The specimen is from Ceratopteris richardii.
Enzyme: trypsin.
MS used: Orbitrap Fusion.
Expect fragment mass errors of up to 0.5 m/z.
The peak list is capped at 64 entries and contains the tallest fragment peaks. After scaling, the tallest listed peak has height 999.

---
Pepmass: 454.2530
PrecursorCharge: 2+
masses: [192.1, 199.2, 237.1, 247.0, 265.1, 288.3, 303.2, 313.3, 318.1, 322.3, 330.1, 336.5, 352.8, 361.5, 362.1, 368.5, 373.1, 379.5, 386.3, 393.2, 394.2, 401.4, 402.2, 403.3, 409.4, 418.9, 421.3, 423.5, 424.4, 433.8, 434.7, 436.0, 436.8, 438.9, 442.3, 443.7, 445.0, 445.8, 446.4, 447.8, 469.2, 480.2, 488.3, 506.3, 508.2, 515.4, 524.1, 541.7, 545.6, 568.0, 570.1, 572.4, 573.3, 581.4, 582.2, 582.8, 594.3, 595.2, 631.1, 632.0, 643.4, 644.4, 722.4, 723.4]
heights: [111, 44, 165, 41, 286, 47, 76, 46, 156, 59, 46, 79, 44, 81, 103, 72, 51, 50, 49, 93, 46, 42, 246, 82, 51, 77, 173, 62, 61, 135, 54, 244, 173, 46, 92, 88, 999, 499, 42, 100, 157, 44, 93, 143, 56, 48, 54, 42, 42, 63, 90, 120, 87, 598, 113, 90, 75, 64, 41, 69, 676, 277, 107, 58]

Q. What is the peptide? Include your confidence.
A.
- YTAGIVQR (0.99)

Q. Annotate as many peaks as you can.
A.
* 303.2 = y2
* 402.2 = y3
* 515.4 = y4
* 572.4 = y5
* 643.4 = y6
* 265.1 = b2
* 393.2 = b4
* 506.3 = b5
* 247.0 = b2-18
* 318.1 = b3-18
* 488.3 = b5-18
* 237.1 = a2
* 445.0 = p-18^2+
* 403.3 = y3 isotope
* 644.4 = y6 isotope

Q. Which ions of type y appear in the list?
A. y2, y3, y4, y5 and y6.